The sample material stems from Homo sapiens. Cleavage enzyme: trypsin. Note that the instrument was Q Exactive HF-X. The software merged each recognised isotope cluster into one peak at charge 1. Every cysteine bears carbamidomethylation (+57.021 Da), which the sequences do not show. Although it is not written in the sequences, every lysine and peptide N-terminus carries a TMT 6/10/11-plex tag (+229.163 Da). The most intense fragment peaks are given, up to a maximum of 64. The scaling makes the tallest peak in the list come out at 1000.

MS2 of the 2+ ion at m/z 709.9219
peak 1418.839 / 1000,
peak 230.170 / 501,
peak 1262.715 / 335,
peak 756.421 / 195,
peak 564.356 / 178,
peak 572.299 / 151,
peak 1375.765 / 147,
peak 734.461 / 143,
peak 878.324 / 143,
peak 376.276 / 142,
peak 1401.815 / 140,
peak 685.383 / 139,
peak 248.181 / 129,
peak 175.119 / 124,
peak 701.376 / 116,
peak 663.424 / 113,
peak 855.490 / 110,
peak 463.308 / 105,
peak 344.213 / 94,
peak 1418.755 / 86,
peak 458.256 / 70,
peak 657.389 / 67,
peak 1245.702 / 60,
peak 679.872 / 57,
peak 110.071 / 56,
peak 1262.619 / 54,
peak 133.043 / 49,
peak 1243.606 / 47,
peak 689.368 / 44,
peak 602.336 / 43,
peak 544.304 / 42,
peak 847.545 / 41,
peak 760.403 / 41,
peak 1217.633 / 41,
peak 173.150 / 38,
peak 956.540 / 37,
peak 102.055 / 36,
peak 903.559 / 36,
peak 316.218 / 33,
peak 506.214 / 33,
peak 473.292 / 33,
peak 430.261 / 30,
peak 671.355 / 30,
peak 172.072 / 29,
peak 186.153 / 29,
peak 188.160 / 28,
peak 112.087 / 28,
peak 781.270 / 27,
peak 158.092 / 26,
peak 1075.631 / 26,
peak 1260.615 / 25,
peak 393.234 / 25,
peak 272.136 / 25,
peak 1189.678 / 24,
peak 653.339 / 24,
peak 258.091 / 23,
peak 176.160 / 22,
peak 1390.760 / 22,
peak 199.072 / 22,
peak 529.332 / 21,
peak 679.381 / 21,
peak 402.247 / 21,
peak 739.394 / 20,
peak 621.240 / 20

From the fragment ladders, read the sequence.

The uncharged mass of the precursor at m/z 709.9219 (2+) is 1417.829 Da.

The y ladder begins at 19.018 (water plus a proton) and is read from the C-terminus:
y1 376.276: +357.258 = K(+229.16)
y2 463.308: +87.032 = S
y3 564.356: +101.048 = T
y4 663.424: +99.068 = V
y5 734.461: +71.037 = A
y6 847.545: +113.084 = L/I
y8 1075.631: +228.086 = a mass that would fit M + P, or N + N
MH+ minus the last y ion: 343.21 = N with the terminal +229.16

The b series is read from the N-terminus and starts from a proton (1.007):
b1 344.213: +343.206 = N with the terminal +229.16
b2 458.256: +114.043 = N
b3 572.299: +114.043 = N
b4 685.383: +113.084 = L/I
b5 756.421: +71.038 = A
b6 855.490: +99.069 = V
b7 956.540: +101.050 = T
Gap from the last b ion to MH+ - H2O: 444.29 = a mass that would fit K(+229.16) + S

Peptide: NNNLAVTSK | calculated mass: 1417.829 Da. Note that the steps do not separate L from I.

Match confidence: secure
Matched peaks: intact tag 230.170 | a1 316.218 | b1 344.213 | y1 376.276 | a2 430.261 | b2 458.256 | y2 463.308 | a3 544.304 | y3 564.356 | b3 572.299 | a4 657.389 | y4 663.424 | b4 685.383 | y5 734.461 | b5-NH3 739.394 | b5 756.421 | y6 847.545 | b6 855.490 | b7 956.540 | y8 1075.631 | prec 1418.839